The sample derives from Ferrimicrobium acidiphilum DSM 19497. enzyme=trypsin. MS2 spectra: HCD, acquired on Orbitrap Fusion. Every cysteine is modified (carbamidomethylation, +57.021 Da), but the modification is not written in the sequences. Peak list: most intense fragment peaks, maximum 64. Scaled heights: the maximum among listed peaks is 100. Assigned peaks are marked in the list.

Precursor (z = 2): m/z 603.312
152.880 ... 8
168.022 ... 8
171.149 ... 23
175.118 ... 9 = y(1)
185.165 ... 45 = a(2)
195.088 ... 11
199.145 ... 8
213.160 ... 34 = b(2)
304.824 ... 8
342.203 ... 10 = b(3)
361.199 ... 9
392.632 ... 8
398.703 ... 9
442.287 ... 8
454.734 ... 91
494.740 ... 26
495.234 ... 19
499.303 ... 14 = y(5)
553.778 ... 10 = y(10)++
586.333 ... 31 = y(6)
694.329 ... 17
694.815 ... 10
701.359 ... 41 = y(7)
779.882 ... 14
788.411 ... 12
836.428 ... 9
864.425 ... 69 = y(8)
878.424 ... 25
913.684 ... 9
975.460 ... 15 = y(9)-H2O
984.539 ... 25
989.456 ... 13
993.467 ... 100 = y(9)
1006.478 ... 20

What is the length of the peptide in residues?
11 amino acid residues.

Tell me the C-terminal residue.
Arginine, written R.

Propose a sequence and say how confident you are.
VLEYDSGGPLR
Confidence: 0.99
Could also be: none found

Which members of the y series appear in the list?
y1, y5, y6, y7, y8, y9 and y10.

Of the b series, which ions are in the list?
b2 and b3.

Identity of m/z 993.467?
You are looking at y(9) at m/z 993.467, which corresponds to the last 9 residues (EYDSGGPLR), charge 1+.